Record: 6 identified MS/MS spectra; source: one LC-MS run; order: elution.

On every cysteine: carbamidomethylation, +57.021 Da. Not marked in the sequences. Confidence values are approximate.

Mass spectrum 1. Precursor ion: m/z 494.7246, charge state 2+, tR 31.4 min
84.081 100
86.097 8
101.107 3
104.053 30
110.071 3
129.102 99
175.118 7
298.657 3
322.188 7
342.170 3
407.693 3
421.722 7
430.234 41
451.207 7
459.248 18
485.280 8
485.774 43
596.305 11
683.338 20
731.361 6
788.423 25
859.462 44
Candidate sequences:
1. SSMSHHFR: very high, 99%
Elemental formula: C41H61N15O12S | Precursor mass error: +0.2 ppm | Intensity explained: 23%
Fragment ions: y1 175.118, y2 322.188, y3 459.248, y4 596.305, y4^2 298.657, y5 683.338, y5^2 342.170, y6^2 407.693, y7^2 451.207, M immonium 104.053, H immonium 110.071

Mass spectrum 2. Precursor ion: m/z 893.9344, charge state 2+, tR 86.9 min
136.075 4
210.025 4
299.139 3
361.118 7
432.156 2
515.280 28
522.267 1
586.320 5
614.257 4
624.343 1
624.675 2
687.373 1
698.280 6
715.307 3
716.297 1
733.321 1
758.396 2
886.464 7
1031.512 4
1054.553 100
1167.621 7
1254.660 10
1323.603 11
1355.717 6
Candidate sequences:
1. MDNATSLPAGAATAPAAEK: very high, 99%
Elemental formula: C74H123N21O28S | Precursor mass error: -1.4 ppm | Intensity explained: 81%
Fragment ions: y5 515.280, y6 586.320, y7 687.373, y8 758.396, y10 886.464, y12 1054.553, y13 1167.621, y14 1254.660, y15 1355.717, b3 361.118, b4 432.156, b7 733.321, b7-H2O 715.307, b7-NH3 716.297

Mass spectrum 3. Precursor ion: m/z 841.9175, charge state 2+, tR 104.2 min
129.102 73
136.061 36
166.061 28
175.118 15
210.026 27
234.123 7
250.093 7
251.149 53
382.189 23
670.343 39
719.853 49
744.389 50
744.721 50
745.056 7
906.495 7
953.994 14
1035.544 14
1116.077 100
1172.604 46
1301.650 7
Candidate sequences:
1. LMHEHEAIYEAIAR: high, 90%
Elemental formula: C74H115N21O22S | Precursor mass error: -2.5 ppm | Intensity explained: 25%
Fragment ions: y1 175.118, y8 906.495, y9 1035.544, y10 1172.604, y11 1301.650, y12^2 719.853, b3 382.189

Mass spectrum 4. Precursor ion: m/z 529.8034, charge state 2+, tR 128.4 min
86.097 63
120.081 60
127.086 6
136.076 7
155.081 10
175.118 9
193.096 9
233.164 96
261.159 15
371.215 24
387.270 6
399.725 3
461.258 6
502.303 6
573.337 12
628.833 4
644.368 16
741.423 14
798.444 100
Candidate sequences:
1. FIGPAADVIR: very high, 99%
Elemental formula: C49H79N13O13 | Precursor mass error: +0.2 ppm | Intensity explained: 93%
Fragment ions: y1 175.118, y3 387.270, y5 573.337, y6 644.368, y7 741.423, y7^2 371.215, y8 798.444, y8^2 399.725, b2 261.159, a2 233.164, int. GP-CO 127.086, int. GP 155.081, L/I immonium 86.097, F immonium 120.081

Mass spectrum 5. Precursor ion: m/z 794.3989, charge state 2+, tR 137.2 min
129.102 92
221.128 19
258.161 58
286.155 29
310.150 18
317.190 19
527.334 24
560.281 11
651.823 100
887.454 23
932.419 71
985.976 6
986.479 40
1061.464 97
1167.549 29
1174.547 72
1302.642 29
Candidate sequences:
1. WVKIEGWEGADAAR: high, 90%
Elemental formula: C72H106N20O21 | Precursor mass error: -0.6 ppm | Intensity explained: 69%
Fragment ions: y3 317.190, y6 560.281, y9 932.419, y10 1061.464, y11 1174.547, y12 1302.642, y12^2 651.823, b2 286.155, b4 527.334, a2 258.161

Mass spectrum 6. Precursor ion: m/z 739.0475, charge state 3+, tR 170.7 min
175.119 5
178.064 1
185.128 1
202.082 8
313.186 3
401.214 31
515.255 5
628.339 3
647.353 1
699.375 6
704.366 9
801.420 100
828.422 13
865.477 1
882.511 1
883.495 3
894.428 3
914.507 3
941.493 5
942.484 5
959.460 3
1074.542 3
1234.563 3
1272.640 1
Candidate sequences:
1. ALAGLANGTLVCCLPGSTNAVR: high, 90%
Elemental formula: C92H159N29O30S2 | Precursor mass error: -1.9 ppm | Intensity explained: 75%
Fragment ions: y1 175.119, y6 647.353, y7 704.366, y8 801.420, y8^2 401.214, y9 914.507, y10 1074.542, y11 1234.563, b2 185.128, b4 313.186, b10 882.511, b10-NH3 865.477

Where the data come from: The sample was taken from Pseudomonas putida KT2440. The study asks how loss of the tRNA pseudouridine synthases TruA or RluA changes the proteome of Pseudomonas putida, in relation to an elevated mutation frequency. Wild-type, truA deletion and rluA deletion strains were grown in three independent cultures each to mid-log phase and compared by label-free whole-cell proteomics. Sample conditions: strain: PaW85 (KT2440 isogenic); material: whole cells; genotype: truA deletion; medium: M9 glucose + casamino acids; time: mid-log phase. Protein digestion was performed with trypsin. Acquisition was done on LTQ Orbitrap XL.